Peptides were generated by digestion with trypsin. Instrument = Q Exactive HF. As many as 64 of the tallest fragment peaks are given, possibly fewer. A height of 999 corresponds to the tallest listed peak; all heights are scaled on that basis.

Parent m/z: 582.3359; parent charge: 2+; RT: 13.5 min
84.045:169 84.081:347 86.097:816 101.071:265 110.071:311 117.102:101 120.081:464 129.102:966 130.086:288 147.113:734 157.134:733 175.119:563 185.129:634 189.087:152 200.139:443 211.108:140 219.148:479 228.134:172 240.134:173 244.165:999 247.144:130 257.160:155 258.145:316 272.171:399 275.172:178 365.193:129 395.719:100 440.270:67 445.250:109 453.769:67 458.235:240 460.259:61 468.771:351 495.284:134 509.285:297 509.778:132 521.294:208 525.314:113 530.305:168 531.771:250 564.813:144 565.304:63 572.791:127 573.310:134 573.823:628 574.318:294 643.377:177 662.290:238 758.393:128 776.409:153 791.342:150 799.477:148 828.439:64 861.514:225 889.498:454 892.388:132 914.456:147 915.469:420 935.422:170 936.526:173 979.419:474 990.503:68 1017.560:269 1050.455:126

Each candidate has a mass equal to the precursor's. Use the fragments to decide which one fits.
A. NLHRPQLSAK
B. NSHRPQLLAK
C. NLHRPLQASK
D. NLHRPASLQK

D fits best. The matched b and y ions number 11 for A, 4 for B, 11 for C and 15 for D.

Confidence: very strong, 99%
Marked peaks:
147.113  y1
275.172  y2
643.377  y6
799.477  y7
936.526  y8
468.771  y8(2+)
525.314  y9(2+)
228.134  b2
365.193  b3
521.294  b4
776.409  b7
889.498  b8
445.250  b8(2+)
1017.560  b9
509.285  b9(2+)
129.102  y1-H2O
130.086  y1-NH3
257.160  y2-H2O
258.145  y2-NH3
460.259  y8-NH3(2+)
211.108  b2-NH3
200.139  a2
573.823  precursor-NH3(2+)
84.045  Q-NH3 immonium
84.081  K-NH3 immonium
86.097  L/I immonium
101.071  Q immonium
110.071  H immonium
Probably mixed in: LASTETSDDPK (2+), giving b2 185.129, y2 244.165, y7 791.342, y8 892.388, y9 979.419, y10 1050.455